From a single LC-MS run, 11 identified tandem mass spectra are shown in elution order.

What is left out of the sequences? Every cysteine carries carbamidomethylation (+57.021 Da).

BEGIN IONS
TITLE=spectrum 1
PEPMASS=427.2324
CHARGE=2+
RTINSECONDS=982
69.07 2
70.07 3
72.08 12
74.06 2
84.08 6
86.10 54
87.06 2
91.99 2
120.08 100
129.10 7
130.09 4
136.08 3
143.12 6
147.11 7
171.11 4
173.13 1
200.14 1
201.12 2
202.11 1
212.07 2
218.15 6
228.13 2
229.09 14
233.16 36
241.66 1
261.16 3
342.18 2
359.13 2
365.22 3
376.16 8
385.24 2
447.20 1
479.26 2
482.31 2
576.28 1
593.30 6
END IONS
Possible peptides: {"FINNFAK": 0.99}
Precursor mass error: +1.0 ppm; Explained intensity: 86%; Protein match: Phosphoenolpyruvate carboxykinase (ATP) (pckA, A0A191W0T9); Protein's organism: Vibrio anguillarum
Fragment ions: imm(K-17) at 84.08; imm(L/I) at 86.10; imm(N) at 87.06; imm(F) at 120.08; y1-18 at 129.10; y1-17 at 130.09; y1 at 147.11; y2-18 at 200.14; y2-17 at 201.12; y2 at 218.15; int(IN) at 228.13; int(NN) at 229.09; a2 at 233.16; b2 at 261.16; int(INN) at 342.18; y3 at 365.22; int(NNF) at 376.16; int(NNFA) at 447.20; y4 at 479.26; y5-17 at 576.28; y5 at 593.30

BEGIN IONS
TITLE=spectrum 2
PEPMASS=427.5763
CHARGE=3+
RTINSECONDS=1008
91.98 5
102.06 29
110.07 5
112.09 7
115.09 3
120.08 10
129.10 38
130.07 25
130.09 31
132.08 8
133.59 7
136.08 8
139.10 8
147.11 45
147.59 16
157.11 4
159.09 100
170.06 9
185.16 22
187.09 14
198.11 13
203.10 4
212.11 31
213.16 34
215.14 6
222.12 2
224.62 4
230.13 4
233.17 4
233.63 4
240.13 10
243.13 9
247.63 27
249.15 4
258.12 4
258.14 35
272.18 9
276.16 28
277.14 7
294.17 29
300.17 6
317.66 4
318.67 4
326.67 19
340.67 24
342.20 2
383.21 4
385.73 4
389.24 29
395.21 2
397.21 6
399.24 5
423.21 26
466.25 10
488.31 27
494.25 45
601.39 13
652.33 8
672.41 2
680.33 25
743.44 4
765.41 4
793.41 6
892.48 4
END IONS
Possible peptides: {"RHEAWIVLEK": 0.99}
Precursor mass error: +2.6 ppm; Explained intensity: 81%; Protein match: 30S ribosomal protein S1 (rpsA, A0A191W300); Protein's organism: Vibrio anguillarum
Fragment ions: imm(E) at 102.06; imm(H) at 110.07; imm(R-17) at 112.09; y1-18 at 129.10; y1-17 at 130.09; y1 at 147.11; b2^2+ at 147.59; imm(W) at 159.09; int(IV-28) at 185.16; b3-18^2+ at 203.10; b3^2+ at 212.11; int(IV) at 213.16; int(LE-28) at 215.14; int(AW-28) at 230.13; int(LE) at 243.13; b4^2+ at 247.63; int(AW) at 258.12; y2-18 at 258.14; int(WI-28) at 272.18; y2 at 276.16; b2-17 at 277.14; b2 at 294.17; int(WI) at 300.17; b5^2+ at 340.67; int(VLE) at 342.20; y6-17^2+ at 385.73; y3 at 389.24; a3 at 395.21; b6^2+ at 397.21; int(WIV) at 399.24; b3 at 423.21; a4 at 466.25; y4 at 488.31; b4 at 494.25; y5 at 601.39; a5 at 652.33; b5 at 680.33; a6 at 765.41; b6 at 793.41; b7 at 892.48

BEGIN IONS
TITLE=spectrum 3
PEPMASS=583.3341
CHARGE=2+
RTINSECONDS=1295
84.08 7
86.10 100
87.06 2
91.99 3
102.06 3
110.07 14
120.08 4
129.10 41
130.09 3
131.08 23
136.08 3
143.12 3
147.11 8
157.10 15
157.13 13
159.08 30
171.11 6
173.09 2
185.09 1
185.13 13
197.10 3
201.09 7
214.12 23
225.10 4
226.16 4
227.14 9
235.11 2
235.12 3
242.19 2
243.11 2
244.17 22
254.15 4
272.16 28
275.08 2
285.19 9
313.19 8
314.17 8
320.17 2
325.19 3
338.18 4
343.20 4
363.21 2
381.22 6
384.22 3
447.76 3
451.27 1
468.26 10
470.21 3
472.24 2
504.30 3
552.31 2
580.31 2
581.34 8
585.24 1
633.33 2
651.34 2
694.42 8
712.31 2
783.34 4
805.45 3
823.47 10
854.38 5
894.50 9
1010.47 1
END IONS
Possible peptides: {"SALAELLSHPK": 0.99}
Precursor mass error: +2.9 ppm; Explained intensity: 79%
Fragment ions: imm(K-17) at 84.08; imm(L/I) at 86.10; imm(E) at 102.06; imm(H) at 110.07; y1-18 at 129.10; y1-17 at 130.09; a2 at 131.08; y1 at 147.11; int(AL-28) at 157.13; b2 at 159.08; int(AE-28) at 173.09; int(AL) at 185.13; int(SH-28) at 197.10; int(AE) at 201.09; int(SH) at 225.10; y2-18 at 226.16; y2-17 at 227.14; int(HP) at 235.12; y2 at 244.17; b3-18 at 254.15; b3 at 272.16; int(LAE) at 314.17; int(LSH-18) at 320.17; b4-18 at 325.19; int(LSH) at 338.18; b4 at 343.20; y3-18 at 363.21; y3 at 381.22; y8^2+ at 447.76; int(LLSH) at 451.27; y4 at 468.26; b5 at 472.24; y9^2+ at 504.30; y5 at 581.34; y6 at 694.42; y7-18 at 805.45; y7 at 823.47; y8 at 894.50

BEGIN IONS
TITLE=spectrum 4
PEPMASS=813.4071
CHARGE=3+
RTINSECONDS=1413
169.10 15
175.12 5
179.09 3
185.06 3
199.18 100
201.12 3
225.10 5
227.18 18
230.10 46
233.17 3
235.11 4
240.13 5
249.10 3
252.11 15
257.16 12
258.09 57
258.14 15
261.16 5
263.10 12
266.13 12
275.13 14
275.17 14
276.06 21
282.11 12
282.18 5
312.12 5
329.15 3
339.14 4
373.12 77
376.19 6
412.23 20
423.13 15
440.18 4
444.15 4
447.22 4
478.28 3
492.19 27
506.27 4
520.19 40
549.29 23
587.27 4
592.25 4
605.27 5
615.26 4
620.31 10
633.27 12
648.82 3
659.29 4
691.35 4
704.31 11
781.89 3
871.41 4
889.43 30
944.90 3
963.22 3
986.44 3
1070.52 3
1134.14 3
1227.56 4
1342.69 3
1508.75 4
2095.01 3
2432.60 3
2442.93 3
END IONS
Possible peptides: {"LIPCDFIAPALSHNPAGDHHQK": 0.90}
Precursor mass error: +1.4 ppm; Explained intensity: 58%; Protein match: Glucose-6-phosphate isomerase (pgi, A0AAW4B3J3); Protein's organism: Vibrio anguillarum
Fragment ions: a2 at 199.18; b2 at 227.18; int(APA) at 240.13; y2-18 at 257.16; y2-17 at 258.14; y2 at 275.17; int(IAP) at 282.18; int(SHN) at 339.14; int(PCD) at 373.12; int(DFI) at 376.19; y3 at 412.23; int(CDF) at 423.13; int(DFIA) at 447.22; int(PALSH) at 506.27; int(PCDF) at 520.19; y4 at 549.29; y11-18^2+ at 605.27; int(PAGDHH) at 615.26; int(PALSHN) at 620.31; int(PCDFI) at 633.27; y6-17 at 704.31; y8-18 at 871.41; y8 at 889.43; y9-17 at 986.44; y11 at 1227.56; y14 at 1508.75

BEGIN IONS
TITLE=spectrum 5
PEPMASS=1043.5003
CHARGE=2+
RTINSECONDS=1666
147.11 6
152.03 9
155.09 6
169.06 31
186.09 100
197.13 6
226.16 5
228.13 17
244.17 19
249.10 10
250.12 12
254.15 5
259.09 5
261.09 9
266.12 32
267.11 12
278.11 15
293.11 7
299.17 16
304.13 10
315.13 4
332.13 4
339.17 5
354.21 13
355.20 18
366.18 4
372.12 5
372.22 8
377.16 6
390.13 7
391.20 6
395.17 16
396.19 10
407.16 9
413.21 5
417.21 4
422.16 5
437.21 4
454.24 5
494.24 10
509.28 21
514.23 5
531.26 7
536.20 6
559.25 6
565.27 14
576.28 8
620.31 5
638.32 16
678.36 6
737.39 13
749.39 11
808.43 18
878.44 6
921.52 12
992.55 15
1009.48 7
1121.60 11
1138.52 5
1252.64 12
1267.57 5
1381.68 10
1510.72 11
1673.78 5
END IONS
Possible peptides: {"GQINYEEMEALAVEHQPK": 0.99}
Precursor mass error: +1.1 ppm; Explained intensity: 84%; Protein match: Serine hydroxymethyltransferase (glyA, A0ABD4QW97); Protein's organism: Vibrio anguillarum
Fragment ions: y1 at 147.11; b2-17 at 169.06; b2 at 186.09; y2-18 at 226.16; int(IN) at 228.13; y2 at 244.17; int(EH-18) at 249.10; int(NY-28) at 250.12; int(EE) at 259.09; int(EM) at 261.09; int(HQ) at 266.12; int(EH) at 267.11; int(NY) at 278.11; int(YE) at 293.11; b3 at 299.17; int(MEA) at 332.13; y3-18 at 354.21; y3-17 at 355.20; int(VEH) at 366.18; int(EEM-18) at 372.12; y3 at 372.22; int(EHQ-18) at 377.16; int(EEM) at 390.13; int(INY) at 391.20; int(EHQ) at 395.17; b4-17 at 396.19; int(NYE) at 407.16; b4 at 413.21; int(YEE) at 422.16; int(AVEH) at 437.21; int(VEHQ) at 494.24; y4 at 509.28; int(NYEE) at 536.20; b5-17 at 559.25; b5 at 576.28; y5-18 at 620.31; y5 at 638.32; y6 at 737.39; y7 at 808.43; y8 at 921.52; y9 at 992.55; y10 at 1121.60; y11 at 1252.64; y12 at 1381.68; y13 at 1510.72; y14 at 1673.78

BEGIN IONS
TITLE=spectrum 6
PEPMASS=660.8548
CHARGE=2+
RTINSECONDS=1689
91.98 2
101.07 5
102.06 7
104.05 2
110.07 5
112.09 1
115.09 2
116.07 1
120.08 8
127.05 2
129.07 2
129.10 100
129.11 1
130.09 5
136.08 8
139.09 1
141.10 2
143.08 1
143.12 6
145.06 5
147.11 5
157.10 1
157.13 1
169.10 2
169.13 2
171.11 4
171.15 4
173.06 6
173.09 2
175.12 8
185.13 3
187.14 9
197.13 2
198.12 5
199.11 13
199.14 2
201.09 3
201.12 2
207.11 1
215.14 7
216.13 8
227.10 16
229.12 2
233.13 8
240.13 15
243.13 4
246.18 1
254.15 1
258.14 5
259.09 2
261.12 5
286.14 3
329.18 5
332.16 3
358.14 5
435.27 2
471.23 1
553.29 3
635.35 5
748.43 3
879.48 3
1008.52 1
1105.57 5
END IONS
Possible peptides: {"SKPEMLAELFR": 0.99}
Precursor mass error: +3.2 ppm; Explained intensity: 21%; Protein match: Transcription termination/antitermination protein NusA (nusA, A0A191W1R1); Protein's organism: Vibrio anguillarum
Fragment ions: imm(E) at 102.06; imm(M) at 104.05; imm(R-17) at 112.09; imm(F) at 120.08; imm(R) at 129.11; y1 at 175.12; b2-18 at 198.12; b2-17 at 199.11; b2 at 216.13; y3 at 435.27; y9^2+ at 553.29; y5 at 635.35; y6 at 748.43; y7 at 879.48; y8 at 1008.52; y9 at 1105.57

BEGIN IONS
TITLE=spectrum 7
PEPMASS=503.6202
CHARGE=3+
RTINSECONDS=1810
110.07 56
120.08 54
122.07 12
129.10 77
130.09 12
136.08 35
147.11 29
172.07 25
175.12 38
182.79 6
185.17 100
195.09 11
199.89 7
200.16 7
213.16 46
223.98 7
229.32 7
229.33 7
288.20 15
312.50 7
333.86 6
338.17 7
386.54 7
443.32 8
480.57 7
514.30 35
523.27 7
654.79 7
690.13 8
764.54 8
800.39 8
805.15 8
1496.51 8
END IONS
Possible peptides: {"VILVGNLGNDPEIR": 0.90}
Precursor mass error: +1.9 ppm; Explained intensity: 36%
Fragment ions: y1 at 175.12; a2 at 185.17; b2 at 213.16; y2 at 288.20; y4 at 514.30; y7 at 800.39

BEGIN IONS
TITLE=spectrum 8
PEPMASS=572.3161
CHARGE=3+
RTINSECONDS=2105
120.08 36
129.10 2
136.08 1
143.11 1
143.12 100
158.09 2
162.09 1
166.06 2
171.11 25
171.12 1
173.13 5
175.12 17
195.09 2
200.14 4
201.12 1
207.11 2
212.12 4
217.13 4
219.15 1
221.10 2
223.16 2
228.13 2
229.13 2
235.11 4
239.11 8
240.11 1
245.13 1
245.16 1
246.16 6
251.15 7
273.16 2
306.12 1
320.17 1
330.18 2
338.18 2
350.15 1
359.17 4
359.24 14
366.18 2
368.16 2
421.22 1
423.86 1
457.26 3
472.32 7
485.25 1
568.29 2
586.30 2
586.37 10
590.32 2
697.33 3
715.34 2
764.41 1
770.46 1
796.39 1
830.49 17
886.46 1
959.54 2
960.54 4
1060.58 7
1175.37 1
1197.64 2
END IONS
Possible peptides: {"AVFSLHTEPFNIIAR": 0.99}
Precursor mass error: +3.6 ppm; Explained intensity: 86%
Fragment ions: imm(F) at 120.08; a2 at 143.12; y1-17 at 158.09; b2 at 171.11; int(SL-28) at 173.13; y1 at 175.12; int(NI-28) at 200.14; int(SL) at 201.12; int(FS-28) at 207.11; int(PF-28) at 217.13; int(HT-18) at 221.10; int(LH-28) at 223.16; int(NI) at 228.13; y2-17 at 229.13; int(FS) at 235.11; int(HT) at 239.11; int(PF) at 245.13; y2 at 246.16; int(LH) at 251.15; int(SLH-18) at 320.17; int(SLH) at 338.18; int(HTE-18) at 350.15; int(PFN) at 359.17; y3 at 359.24; int(HTE) at 368.16; y4 at 472.32; int(FSLH) at 485.25; y5 at 586.37; y10-18^2+ at 590.32; y7 at 830.49; y8 at 959.54; y9 at 1060.58; y10 at 1197.64

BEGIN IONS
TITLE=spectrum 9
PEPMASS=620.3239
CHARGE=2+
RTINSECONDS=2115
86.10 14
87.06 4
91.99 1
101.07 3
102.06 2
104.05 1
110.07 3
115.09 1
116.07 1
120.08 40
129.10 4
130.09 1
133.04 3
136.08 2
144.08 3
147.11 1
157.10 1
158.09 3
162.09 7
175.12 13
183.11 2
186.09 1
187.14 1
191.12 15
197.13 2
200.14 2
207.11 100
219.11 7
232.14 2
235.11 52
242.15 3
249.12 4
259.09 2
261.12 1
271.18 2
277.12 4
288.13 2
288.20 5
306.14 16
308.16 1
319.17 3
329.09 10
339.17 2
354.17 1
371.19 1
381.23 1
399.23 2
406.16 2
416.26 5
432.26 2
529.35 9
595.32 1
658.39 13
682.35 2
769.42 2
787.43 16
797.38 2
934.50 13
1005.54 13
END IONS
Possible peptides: {"SFAFEELQIR": 0.99}
Precursor mass error: +3.0 ppm; Explained intensity: 84%; Protein match: Type VI secretion system contractile sheath large subunit (tssC, A0AAW4AG65); Protein's organism: Vibrio anguillarum
Fragment ions: imm(L/I) at 86.10; imm(Q) at 101.07; imm(E) at 102.06; imm(F) at 120.08; y1-17 at 158.09; y1 at 175.12; int(FA-28) at 191.12; a2 at 207.11; int(FA) at 219.11; b2 at 235.11; int(LQ) at 242.15; int(FE-28) at 249.12; int(EE) at 259.09; y2-17 at 271.18; int(FE) at 277.12; b3-18 at 288.13; y2 at 288.20; b3 at 306.14; int(ELQ) at 371.19; y3-17 at 399.23; int(FEE) at 406.16; y3 at 416.26; y4 at 529.35; y5 at 658.39; y6-18 at 769.42; y6 at 787.43; y7 at 934.50; y8 at 1005.54

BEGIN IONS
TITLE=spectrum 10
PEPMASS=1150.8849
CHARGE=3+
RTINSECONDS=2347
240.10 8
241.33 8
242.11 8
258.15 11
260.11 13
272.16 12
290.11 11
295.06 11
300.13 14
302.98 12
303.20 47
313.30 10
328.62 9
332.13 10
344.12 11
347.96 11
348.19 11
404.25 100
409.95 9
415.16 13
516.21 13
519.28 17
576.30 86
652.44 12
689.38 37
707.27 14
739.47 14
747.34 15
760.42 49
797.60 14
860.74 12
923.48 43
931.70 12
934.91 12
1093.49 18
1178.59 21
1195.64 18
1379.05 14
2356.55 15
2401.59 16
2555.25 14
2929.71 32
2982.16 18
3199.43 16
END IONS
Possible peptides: {"FADRQESTSAITDNNADGYSLSAIYAIGDTGVK": 0.90}
Precursor mass error: +3.1 ppm; Explained intensity: 56%; Protein match: Porin OmpU (ompU, A0ABD4QS01); Protein's organism: Vibrio anguillarum
Fragment ions: int(TGV) at 258.15; int(SAI) at 272.16; int(NNA) at 300.13; y3 at 303.20; int(DNN) at 344.12; int(AIY) at 348.19; y4 at 404.25; int(DNNA) at 415.16; y5 at 519.28; y6 at 576.30; y7 at 689.38; b6 at 747.34; y8 at 760.42; y9 at 923.48; b10 at 1093.49

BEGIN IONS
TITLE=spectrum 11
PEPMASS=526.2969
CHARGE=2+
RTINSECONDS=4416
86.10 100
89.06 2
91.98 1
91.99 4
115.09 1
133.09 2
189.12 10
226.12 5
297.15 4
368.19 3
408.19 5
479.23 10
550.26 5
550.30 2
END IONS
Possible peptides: {"(-17.03)-QAPQAALSLLG": 0.90}
Precursor mass error: +7.9 ppm; Explained intensity: 92%
Fragment ions: imm(L/I) at 86.10; y2 at 189.12; int(PQ) at 226.12; int(APQ) at 297.15; int(APQA) at 368.19; b4 at 408.19; b5 at 479.23; b6 at 550.26

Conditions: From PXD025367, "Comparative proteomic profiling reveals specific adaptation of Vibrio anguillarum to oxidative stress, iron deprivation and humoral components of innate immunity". In terms of species, the sample is from Vibrio anguillarum. Enzymatic digestion was performed using trypsin. Recorded with HCD fragmentation (instrument: Q Exactive).